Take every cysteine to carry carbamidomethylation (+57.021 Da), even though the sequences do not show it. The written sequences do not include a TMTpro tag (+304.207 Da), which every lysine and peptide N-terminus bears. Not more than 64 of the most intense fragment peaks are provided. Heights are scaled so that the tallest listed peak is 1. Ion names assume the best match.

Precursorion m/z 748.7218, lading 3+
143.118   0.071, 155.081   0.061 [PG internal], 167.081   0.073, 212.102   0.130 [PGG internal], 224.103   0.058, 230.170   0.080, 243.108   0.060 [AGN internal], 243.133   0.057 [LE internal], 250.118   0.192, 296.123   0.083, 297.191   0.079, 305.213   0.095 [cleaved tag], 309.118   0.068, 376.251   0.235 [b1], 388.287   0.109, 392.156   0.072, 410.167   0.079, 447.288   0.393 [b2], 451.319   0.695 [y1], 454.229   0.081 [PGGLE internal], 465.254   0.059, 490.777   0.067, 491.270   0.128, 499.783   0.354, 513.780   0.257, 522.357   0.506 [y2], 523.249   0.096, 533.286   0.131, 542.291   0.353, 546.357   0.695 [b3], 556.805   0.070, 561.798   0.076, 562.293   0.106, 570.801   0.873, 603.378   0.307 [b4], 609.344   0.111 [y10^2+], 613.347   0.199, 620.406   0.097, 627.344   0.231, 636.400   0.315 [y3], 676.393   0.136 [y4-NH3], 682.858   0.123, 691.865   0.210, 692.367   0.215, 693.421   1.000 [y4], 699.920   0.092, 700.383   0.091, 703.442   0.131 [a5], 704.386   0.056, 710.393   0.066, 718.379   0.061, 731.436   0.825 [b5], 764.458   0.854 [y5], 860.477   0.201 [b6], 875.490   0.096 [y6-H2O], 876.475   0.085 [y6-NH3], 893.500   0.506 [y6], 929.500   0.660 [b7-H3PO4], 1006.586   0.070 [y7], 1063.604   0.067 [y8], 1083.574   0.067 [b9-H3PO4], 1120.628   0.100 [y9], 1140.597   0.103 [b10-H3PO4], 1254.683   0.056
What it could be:
1) AAVGQES[Phospho]PGGLEAGNAK, probability 99%
Calculated mass: 2243.1444 Da; Mass error: -0.4 ppm; Intensity explained: 63%

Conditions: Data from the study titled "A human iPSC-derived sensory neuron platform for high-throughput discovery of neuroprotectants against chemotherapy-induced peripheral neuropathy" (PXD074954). Sample origin: Homo sapiens. SDS lysis, reduction/alkylation, methanol/chloroform precipitation, Lys-C/trypsin digestion, Fe-NTA phosphopeptide enrichment, TMTpro 18plex labelling, high-pH reversed-phase fractionation into 24 fractions, LC-MS/MS on Orbitrap Ascend. Sample details: run type: fraction series; extract: Fe-NTA phosphopeptide enrichment; fraction: 4. Digest: trypsin. Instrument used: Orbitrap Ascend. Fragmentation used: HCD.